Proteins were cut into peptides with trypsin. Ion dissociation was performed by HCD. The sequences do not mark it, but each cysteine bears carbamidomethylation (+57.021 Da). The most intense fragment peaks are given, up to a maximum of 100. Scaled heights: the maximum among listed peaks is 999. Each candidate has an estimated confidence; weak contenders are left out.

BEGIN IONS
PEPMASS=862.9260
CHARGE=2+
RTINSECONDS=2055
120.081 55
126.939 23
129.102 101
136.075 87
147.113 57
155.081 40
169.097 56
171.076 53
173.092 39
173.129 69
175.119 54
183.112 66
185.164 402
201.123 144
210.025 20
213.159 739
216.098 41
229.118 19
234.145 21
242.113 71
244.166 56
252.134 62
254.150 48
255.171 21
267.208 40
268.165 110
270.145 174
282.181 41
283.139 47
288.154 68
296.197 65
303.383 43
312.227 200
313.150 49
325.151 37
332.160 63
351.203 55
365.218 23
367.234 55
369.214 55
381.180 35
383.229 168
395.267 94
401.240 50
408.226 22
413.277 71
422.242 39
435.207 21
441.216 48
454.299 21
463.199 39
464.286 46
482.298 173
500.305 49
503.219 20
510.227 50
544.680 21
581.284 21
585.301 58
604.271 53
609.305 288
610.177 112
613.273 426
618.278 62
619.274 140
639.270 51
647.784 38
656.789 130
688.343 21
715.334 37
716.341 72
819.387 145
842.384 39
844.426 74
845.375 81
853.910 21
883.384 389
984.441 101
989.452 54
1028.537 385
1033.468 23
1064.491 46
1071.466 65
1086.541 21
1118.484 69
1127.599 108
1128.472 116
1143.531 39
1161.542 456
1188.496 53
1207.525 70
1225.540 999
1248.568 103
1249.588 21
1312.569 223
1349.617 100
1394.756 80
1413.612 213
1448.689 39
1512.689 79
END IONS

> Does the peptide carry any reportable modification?
Yes, specifically oxidation on M14.

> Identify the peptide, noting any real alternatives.
VIVTSPGSTPFEEM[Oxidation]SK - secure, 99%

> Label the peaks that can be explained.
{"F immonium": 120.081, "y1-H2O": 129.102, "y1": 147.113, "internal PG": 155.081, "internal VT-CO": 173.129, "internal VT-H2O": 183.112, "a2": 185.164, "internal VT": 201.123, "b2": 213.159, "y2": 234.145, "internal SPG": 242.113, "internal VTS-H2O": 270.145, "internal VTS": 288.154, "b3": 312.227, "y3": 381.180, "b4-H2O": 395.267, "internal IVTS": 401.240, "b4": 413.277, "b5-H2O": 482.298, "b5": 500.305, "y4": 510.227, "y11-H2O^2+": 604.271, "y11^2+": 613.273, "y5": 639.270, "y12-H2O^2+": 647.784, "y12^2+": 656.789, "y7-CH4SO": 819.387, "prec-H2O^2+": 853.910, "y7": 883.384, "y8": 984.441, "y10-CH4SO": 1064.491, "y9": 1071.466, "y11-CH4SO": 1161.542, "y11-H2O": 1207.525, "y11": 1225.540, "y12-CH4SO": 1248.568, "y12": 1312.569, "y13-CH4SO": 1349.617, "y13": 1413.612, "y14-CH4SO": 1448.689, "y14": 1512.689}

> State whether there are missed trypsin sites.
No.